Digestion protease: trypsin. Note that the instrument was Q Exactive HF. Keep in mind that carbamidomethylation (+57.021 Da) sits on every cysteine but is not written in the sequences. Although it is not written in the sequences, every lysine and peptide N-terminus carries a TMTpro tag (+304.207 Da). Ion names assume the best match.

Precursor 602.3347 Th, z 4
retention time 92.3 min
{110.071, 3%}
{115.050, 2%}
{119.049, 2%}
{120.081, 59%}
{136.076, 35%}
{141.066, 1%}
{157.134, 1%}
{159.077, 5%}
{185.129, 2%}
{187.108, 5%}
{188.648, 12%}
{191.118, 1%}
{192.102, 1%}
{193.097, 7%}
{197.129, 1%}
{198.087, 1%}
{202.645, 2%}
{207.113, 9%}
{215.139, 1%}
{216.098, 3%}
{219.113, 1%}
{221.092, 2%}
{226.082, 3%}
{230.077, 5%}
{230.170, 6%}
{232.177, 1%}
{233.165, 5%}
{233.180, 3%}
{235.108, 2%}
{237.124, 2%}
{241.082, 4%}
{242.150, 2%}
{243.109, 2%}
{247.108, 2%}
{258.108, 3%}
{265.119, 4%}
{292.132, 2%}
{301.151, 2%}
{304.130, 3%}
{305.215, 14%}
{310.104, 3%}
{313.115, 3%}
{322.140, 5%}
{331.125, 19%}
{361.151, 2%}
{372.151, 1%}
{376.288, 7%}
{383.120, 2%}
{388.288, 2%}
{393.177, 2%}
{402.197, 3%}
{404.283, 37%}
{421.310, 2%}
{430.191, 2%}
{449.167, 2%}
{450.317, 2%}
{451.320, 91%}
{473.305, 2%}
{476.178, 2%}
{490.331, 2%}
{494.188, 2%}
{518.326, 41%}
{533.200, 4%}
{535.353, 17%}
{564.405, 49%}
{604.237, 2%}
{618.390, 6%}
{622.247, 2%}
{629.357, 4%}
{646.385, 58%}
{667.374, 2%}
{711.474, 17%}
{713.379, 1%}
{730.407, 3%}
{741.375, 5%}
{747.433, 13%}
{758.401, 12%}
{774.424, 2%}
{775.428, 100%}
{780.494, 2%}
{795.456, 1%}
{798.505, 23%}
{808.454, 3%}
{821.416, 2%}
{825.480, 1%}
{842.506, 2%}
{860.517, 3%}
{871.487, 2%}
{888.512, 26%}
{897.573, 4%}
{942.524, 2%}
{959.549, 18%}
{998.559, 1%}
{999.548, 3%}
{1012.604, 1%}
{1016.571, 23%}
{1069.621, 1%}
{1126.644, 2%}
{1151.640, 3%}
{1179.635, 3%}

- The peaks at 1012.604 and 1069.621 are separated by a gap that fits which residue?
  Between the peaks lies a gap of 57.017, matching glycine (G), for which the residue mass is 57.021.

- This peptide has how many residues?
  17 residues in total.

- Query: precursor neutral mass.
  In daltons, 2405.310, from (m/z − 1.00728) × 4.

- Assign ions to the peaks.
  451.320 [y1+], 564.405 [y2+], 711.474 [y3+], 798.505 [y4+], 897.573 [y5+], 1012.604 [y6+], 1069.621 [y7+], 1126.644 [y8+], 404.283 [b1+], 518.326 [b2+], 646.385 [b3+], 775.428 [b4+], 888.512 [b5+], 959.549 [b6+], 1016.571 [b7+], 1179.635 [b8+], 780.494 [y4-H2O+], 629.357 [b3-NH3+], 758.401 [b4-NH3+], 871.487 [b5-NH3+], 942.524 [b6-NH3+], 998.559 [b7-H2O+], 999.548 [b7-NH3+], 376.288 [a1+], 490.331 [a2+], 618.390 [a3+], 747.433 [a4+], 860.517 [a5+], 1151.640 [a8+], 115.050 [internal GG], 141.066 [internal TG-H2O], 157.134 [internal LA-CO], 159.077 [internal TG], 185.129 [internal LA], 187.108 [internal VS], 193.097 [internal GY-CO], 198.087 [internal TGG-H2O], 207.113 [internal SF-CO], 216.098 [internal TGG], 221.092 [internal GY], 230.077 [internal GGD], 235.108 [internal SF], 237.124 [internal YT-CO], 242.150 [internal LAG], 243.109 [internal NQ], 247.108 [internal YT-H2O], 258.108 [internal QE], 265.119 [internal YT], 292.132 [internal AGY], 304.130 [internal GYT-H2O], 322.140 [internal GYT], 331.125 [internal TGGD], 372.151 [internal NQE], 393.177 [internal AGYT], 120.081 [Imm-F], 136.076 [Imm-Y], 305.215 [intact tag]

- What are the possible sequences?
  VNQELAGYTGGDVSFIK [99%]